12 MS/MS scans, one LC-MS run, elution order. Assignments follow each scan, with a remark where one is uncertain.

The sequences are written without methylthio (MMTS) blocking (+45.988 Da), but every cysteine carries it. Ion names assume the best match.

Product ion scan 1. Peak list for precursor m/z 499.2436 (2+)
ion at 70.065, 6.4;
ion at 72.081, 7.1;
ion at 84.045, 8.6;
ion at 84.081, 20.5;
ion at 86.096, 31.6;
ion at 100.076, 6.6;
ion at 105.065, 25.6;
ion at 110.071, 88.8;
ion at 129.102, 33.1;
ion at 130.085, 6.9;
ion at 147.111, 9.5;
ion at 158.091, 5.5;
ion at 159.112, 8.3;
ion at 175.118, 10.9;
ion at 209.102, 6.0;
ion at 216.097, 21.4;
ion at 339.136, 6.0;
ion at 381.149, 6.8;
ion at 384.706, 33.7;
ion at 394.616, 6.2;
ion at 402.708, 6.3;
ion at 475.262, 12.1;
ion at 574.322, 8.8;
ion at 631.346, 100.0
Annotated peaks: none made
Sequence: none found

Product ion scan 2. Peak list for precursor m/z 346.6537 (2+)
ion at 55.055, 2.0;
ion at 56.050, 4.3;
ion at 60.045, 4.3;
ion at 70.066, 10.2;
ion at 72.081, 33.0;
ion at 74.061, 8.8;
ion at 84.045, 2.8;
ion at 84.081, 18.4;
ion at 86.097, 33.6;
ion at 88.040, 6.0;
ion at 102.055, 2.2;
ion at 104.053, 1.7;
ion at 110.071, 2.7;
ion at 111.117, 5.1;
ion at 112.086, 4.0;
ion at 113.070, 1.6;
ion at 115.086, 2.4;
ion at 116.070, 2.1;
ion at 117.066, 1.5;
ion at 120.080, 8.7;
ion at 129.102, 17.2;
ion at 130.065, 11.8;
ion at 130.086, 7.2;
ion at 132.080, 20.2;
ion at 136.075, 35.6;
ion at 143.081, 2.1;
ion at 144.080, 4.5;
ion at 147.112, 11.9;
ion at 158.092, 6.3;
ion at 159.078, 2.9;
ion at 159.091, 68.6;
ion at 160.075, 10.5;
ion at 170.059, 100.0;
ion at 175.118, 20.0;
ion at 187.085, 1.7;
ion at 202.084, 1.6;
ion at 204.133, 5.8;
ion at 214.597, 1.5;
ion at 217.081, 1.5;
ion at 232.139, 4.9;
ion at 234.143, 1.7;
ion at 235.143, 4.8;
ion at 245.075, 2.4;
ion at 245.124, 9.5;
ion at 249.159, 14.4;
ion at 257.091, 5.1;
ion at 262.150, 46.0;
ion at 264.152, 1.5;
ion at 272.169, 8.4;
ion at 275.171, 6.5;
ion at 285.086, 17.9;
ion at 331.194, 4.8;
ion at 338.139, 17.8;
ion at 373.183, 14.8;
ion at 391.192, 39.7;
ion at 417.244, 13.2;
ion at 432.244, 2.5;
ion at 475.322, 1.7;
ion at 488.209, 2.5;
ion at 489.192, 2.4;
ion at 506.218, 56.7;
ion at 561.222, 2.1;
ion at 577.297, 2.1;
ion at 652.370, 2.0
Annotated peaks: none made
Sequence: no peptide assigned

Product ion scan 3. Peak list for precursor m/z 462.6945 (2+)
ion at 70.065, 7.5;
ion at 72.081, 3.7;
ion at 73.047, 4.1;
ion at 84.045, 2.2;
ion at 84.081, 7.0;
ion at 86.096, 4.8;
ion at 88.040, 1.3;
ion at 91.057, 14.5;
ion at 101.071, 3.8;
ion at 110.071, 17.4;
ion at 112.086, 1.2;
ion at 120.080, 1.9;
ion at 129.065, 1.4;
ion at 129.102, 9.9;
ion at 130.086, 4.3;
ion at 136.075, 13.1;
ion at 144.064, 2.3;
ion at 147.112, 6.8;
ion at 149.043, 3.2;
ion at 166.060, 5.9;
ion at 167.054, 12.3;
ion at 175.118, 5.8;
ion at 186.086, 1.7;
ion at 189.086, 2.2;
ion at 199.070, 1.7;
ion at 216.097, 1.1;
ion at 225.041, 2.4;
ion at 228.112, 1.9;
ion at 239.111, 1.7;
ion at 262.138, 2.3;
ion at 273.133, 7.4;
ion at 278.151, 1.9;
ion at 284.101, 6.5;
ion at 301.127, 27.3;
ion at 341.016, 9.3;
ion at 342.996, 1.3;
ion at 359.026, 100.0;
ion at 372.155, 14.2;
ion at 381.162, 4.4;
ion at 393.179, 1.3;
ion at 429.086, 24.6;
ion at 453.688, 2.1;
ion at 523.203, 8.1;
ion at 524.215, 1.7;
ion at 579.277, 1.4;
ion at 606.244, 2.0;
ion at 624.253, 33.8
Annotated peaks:
imm(Q-NH3) 84.045
imm(Q) 101.071
imm(H) 110.071
imm(R-NH3) 112.086
imm(Y) 136.075
y1 175.118
a2 273.133
b2 301.127
y6-H2O 2+ 372.155
y6 2+ 381.162
p-H2O 2+ 453.688
y4 523.203
y5-H2O 606.244
y5 624.253
Sequence: YHTACQR, 0.95

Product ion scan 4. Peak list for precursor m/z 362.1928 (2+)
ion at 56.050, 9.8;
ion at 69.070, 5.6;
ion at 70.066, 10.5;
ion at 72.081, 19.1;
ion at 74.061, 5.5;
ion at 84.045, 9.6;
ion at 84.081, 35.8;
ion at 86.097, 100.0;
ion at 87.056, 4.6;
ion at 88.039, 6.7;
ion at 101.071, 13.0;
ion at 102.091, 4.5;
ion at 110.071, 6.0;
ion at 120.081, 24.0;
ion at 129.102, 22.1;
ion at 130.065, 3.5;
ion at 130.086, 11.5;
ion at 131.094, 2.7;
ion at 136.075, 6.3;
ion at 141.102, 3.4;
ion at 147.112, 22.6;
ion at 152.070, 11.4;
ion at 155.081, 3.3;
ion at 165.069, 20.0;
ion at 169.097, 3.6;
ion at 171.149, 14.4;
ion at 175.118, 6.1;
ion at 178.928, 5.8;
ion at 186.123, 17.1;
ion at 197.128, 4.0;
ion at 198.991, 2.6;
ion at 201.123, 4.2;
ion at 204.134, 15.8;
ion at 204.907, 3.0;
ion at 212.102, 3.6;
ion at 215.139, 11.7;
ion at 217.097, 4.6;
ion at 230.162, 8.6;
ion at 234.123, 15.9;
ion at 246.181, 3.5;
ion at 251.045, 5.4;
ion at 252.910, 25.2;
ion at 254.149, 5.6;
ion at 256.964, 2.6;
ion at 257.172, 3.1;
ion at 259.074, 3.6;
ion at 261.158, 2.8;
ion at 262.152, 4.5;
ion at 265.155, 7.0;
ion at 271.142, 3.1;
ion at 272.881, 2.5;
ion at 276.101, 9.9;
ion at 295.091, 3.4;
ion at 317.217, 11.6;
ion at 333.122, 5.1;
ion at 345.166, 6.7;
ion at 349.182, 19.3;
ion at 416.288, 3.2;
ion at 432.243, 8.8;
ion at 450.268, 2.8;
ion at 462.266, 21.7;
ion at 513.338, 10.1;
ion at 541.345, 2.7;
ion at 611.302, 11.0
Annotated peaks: none made
Sequence: not identified

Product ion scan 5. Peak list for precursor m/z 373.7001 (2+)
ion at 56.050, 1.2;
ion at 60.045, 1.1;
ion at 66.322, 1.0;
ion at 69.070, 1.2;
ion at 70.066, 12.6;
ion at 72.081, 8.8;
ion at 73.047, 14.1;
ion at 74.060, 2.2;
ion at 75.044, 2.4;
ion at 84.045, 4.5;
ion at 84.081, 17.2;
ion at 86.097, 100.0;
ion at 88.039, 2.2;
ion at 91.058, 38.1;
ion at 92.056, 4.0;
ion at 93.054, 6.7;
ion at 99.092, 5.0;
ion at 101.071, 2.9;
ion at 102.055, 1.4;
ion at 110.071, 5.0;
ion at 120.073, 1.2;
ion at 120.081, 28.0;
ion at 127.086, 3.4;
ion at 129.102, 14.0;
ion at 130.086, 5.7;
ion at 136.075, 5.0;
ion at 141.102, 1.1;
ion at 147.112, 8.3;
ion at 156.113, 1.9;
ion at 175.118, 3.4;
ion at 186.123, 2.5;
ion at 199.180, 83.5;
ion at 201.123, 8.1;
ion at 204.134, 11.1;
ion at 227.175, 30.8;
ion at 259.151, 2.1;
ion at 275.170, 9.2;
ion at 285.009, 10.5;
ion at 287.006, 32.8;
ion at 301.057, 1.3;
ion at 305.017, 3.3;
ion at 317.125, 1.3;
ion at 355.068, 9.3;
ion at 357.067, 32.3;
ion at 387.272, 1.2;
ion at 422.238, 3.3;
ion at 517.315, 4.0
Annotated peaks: none made
Sequence: unknown

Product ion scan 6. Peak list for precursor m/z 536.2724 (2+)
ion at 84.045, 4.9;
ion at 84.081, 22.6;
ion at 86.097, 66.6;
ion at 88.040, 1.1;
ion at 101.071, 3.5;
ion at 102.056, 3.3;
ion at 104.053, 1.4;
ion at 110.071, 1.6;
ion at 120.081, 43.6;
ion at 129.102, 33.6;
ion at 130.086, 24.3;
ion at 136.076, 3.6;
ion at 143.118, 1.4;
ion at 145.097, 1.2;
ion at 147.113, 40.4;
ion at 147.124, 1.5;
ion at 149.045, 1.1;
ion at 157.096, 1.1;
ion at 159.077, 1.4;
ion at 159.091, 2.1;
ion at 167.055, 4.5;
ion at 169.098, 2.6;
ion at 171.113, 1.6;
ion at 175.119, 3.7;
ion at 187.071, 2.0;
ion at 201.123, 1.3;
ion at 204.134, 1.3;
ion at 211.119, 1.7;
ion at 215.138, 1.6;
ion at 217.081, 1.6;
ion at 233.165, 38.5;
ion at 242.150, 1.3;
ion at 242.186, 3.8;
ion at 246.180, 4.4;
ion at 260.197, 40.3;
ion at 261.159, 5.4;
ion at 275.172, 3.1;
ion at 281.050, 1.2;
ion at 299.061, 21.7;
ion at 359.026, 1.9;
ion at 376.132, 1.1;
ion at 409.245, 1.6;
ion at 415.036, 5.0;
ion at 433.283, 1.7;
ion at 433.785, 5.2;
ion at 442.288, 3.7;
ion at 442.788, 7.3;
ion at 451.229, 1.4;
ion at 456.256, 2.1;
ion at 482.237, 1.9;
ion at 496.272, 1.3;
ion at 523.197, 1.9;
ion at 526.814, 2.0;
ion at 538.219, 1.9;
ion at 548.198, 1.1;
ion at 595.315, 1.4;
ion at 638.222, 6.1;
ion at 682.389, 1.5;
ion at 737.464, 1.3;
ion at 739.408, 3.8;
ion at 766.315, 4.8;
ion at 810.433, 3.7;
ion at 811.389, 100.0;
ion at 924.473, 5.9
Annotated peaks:
imm(E-H2O) 84.045
imm(K-NH3) 84.081
imm(L/I) 86.097
imm(E) 102.056
imm(F) 120.081
y1-H2O 129.102
y1-NH3 130.086
imm(Y) 136.076
int IG-CO 143.118
y1 147.113
int GE-CO 159.077
int IG 171.113
int GE 187.071
int ES 217.081
a2 233.165
y2 246.180
b2 261.159
y3 409.245
y4 496.272
y7 811.389
y8 924.473
Sequence: FIGEESYVK, 0.98

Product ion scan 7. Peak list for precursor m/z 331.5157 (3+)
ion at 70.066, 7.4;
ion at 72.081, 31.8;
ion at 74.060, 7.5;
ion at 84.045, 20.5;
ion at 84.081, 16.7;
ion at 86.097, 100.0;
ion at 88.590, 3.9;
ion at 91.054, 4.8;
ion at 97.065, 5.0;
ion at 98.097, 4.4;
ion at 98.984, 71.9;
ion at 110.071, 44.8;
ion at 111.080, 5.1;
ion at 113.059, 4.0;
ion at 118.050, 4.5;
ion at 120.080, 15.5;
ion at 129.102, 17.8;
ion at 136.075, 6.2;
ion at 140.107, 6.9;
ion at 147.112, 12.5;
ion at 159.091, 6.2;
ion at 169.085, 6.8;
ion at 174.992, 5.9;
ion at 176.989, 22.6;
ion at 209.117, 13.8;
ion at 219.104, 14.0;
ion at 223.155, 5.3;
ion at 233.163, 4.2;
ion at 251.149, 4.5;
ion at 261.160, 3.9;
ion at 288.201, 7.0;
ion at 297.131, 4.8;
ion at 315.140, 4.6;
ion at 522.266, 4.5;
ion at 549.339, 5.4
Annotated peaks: none made
Sequence: unknown

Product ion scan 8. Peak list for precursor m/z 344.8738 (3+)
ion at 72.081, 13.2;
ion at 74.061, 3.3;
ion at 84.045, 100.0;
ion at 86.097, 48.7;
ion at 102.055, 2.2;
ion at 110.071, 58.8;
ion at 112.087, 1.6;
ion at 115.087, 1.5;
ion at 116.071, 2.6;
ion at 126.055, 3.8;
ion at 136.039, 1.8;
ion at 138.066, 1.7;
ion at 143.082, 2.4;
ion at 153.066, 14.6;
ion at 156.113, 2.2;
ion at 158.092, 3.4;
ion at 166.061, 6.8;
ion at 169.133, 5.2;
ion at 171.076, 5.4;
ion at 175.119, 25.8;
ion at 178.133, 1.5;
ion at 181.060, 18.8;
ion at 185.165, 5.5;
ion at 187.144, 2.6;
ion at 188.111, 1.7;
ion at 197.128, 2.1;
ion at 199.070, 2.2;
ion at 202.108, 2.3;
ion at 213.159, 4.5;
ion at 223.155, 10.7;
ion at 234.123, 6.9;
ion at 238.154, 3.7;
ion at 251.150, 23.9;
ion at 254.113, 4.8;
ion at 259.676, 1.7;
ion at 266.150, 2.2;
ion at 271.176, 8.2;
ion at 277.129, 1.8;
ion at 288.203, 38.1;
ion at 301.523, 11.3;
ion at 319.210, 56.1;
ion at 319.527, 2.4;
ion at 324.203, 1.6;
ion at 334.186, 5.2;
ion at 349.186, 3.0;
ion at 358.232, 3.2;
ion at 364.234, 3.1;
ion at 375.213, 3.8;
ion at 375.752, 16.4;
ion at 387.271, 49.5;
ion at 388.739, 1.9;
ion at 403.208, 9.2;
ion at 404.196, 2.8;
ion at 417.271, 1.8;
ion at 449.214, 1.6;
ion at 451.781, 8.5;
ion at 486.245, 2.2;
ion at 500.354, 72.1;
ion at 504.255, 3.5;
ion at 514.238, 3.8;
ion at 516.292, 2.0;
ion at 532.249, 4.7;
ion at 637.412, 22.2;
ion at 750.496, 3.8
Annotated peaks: none made
Sequence: unknown

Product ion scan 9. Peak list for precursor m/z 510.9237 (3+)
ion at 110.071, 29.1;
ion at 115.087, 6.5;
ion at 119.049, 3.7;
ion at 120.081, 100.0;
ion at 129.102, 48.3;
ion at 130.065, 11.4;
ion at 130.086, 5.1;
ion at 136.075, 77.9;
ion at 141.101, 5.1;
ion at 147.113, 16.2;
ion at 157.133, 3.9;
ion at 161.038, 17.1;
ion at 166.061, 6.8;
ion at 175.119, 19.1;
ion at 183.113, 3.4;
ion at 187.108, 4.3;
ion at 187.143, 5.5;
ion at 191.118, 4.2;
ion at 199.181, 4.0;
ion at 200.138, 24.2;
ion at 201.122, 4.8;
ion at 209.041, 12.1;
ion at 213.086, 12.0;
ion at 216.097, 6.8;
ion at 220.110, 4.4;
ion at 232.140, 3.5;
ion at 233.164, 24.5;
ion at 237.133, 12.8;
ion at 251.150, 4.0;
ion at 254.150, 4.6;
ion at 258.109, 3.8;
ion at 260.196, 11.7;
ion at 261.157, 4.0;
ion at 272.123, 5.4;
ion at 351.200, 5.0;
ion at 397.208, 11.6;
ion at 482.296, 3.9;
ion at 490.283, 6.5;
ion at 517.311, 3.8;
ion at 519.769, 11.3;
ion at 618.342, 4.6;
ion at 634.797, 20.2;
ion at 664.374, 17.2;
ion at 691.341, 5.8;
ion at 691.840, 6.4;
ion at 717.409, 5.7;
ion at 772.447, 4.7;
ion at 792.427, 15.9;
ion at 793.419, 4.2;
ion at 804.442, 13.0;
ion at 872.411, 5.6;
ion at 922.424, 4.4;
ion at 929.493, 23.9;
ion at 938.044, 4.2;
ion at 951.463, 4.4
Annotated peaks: none made
Sequence: none found

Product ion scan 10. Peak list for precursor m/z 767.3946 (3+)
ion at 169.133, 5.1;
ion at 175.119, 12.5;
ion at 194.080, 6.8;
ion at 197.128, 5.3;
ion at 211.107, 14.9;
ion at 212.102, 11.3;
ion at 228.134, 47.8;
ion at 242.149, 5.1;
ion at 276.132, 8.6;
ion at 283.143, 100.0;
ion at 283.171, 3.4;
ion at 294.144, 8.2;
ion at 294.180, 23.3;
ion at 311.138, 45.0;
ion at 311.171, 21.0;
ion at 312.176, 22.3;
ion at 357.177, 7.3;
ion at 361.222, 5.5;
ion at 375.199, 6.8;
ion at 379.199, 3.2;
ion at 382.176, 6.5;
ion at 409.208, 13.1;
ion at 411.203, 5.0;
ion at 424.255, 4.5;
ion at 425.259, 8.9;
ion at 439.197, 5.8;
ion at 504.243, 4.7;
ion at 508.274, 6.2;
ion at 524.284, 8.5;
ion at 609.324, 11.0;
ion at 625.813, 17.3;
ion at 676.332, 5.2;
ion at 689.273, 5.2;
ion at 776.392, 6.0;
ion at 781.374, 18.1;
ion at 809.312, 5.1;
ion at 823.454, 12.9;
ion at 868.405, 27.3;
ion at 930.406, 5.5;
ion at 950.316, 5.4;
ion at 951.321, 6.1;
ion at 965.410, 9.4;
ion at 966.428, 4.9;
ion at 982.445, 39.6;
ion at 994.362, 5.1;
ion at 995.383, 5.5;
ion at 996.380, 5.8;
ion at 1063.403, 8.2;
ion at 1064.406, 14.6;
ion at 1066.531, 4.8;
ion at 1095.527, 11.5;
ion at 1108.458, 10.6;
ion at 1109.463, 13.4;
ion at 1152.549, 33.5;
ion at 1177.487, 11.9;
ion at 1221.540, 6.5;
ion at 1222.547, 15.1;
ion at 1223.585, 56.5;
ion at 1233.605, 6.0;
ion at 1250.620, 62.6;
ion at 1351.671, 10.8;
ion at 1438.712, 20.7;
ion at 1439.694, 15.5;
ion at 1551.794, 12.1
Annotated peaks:
y1 175.119
b2-NH3 211.107
b2 228.134
y2 312.176
b3 375.199
y3 425.259
y11 2+ 625.813
y12 2+ 676.332
y14 2+ 776.392
y7 823.454
y9 1066.531
y11-NH3 1233.605
y11 1250.620
y12 1351.671
y13 1438.712
y14 1551.794
Sequence: VQFSTSVLSTPSNEGNNLIHR, 0.99

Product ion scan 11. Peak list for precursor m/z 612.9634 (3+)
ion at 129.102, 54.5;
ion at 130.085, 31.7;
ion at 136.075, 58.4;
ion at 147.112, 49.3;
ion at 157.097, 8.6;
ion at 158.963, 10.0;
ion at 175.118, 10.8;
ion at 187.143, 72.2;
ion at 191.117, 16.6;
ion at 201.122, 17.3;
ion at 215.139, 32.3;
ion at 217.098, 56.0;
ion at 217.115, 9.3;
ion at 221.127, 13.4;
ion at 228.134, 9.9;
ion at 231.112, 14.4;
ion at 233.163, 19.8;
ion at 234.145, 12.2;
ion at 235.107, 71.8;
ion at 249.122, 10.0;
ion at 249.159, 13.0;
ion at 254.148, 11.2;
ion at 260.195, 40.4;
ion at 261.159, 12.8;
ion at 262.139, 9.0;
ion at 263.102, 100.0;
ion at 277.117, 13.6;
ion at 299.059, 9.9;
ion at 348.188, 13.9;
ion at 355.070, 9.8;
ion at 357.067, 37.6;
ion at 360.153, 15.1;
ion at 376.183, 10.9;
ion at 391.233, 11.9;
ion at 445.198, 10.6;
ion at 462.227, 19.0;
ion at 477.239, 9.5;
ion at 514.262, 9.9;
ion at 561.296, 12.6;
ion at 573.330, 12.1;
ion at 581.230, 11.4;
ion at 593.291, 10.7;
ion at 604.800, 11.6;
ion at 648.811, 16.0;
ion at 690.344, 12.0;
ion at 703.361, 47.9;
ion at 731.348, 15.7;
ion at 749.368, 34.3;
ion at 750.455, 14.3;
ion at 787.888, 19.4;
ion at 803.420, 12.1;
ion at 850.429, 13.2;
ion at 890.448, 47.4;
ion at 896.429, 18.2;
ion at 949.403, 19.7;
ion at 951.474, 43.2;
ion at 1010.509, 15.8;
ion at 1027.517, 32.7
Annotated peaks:
y1-H2O 129.102
y1-NH3 130.085
y1 147.112
y2-NH3 217.115
y2 234.145
a2 235.107
b2 263.102
y3 348.188
b3 376.183
y4-NH3 445.198
y4 462.227
y9 2+ 514.262
y5 561.296
y11 2+ 593.291
y12-H2O 2+ 648.811
y6 690.344
y13 2+ 731.348
y14 2+ 787.888
y7 803.420
y8 890.448
y9 1027.517
Sequence: FDLFEGTHSLEVNNSK, 0.99

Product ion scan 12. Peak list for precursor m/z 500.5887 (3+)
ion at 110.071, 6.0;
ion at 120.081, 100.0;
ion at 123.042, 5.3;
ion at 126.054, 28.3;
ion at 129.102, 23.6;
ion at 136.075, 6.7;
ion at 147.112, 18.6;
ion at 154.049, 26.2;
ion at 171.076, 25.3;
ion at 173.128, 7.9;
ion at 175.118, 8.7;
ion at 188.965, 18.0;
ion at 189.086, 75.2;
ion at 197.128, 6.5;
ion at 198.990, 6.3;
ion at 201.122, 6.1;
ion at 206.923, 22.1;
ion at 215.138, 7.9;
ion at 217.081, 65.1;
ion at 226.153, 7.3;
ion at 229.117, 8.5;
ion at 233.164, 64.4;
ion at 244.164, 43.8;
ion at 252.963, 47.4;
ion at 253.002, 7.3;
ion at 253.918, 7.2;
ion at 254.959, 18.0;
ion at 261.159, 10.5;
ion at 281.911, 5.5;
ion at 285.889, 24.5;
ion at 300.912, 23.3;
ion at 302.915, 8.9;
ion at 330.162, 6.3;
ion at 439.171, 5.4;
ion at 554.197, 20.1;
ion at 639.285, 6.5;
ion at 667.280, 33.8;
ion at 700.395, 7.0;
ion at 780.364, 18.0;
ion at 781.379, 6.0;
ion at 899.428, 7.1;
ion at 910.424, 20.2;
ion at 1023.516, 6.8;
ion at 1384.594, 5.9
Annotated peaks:
imm(H) 110.071
imm(F) 120.081
y1-H2O 129.102
y1 147.112
a2 189.086
b2 217.081
y2-H2O 226.153
y2 244.164
b3 330.162
int DWH 439.171
int DDWH 554.197
y7 910.424
y8 1023.516
Sequence: SELFLDDWHIPK, 0.90

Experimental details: The origin of the sample is Saccharomyces cerevisiae. The study tests an affinity resin built from a high-affinity ubiquitin-binding domain (OtUBD) for enriching ubiquitylated proteins from budding yeast lysates. One experiment compares OtUBD resin with a control resin under native and denaturing lysis. A second compares OtUBD-enriched ubiquitylomes of wild-type yeast with E3 ligase deletion strains (bre1Δ, pib1Δ) by label-free quantitation. Conditions of this sample: material: whole cell lysate, affinity pulldown eluate; medium: YPD; time: mid-exponential phase. Peptides were generated by digestion with trypsin. Data were collected on Q Exactive.